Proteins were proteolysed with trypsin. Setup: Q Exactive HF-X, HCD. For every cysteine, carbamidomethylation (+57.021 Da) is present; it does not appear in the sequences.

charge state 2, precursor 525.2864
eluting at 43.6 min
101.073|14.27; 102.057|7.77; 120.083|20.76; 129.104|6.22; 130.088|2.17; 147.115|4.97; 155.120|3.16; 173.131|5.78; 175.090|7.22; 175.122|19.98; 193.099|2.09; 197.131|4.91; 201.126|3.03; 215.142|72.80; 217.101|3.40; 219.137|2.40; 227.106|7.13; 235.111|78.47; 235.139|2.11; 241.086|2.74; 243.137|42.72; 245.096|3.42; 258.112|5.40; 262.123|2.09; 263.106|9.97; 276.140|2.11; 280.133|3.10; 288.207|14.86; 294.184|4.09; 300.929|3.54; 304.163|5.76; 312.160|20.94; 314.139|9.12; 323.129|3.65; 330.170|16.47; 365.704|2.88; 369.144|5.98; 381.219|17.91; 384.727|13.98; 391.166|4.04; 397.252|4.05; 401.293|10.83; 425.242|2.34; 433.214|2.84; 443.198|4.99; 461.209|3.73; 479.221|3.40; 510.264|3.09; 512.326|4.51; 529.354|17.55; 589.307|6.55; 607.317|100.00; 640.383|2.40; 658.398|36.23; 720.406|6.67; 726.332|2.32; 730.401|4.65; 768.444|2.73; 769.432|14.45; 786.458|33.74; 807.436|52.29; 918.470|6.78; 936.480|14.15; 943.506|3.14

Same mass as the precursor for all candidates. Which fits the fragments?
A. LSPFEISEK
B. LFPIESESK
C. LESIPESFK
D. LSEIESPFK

Answer: C (LESIPESFK). Series b and y, matched ions: 3 for A, 2 for B, 11 for C and 8 for D.

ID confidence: high, 99%
Annotation: 102.06 = imm E, 120.08 = imm F, 129.10 = y_1-H2O, 130.09 = y_1-NH3, 147.12 = y_1, 173.13 = int. SI-CO, 201.13 = int. SI, 215.14 = a_2, 217.10 = int. SF-H2O, 227.11 = int. PE, 235.11 = int. SF, 243.14 = b_2, 294.18 = y_2, 304.16 = y_5^2, 312.16 = b_3-H2O, 314.14 = int. PES, 330.17 = b_3, 381.22 = y_3, 425.24 = b_4-H2O, 461.21 = int. PESF, 510.26 = y_4, 589.31 = y_5-H2O, 607.32 = y_5, 720.41 = y_6, 807.44 = y_7, 918.47 = y_8-H2O, 936.48 = y_8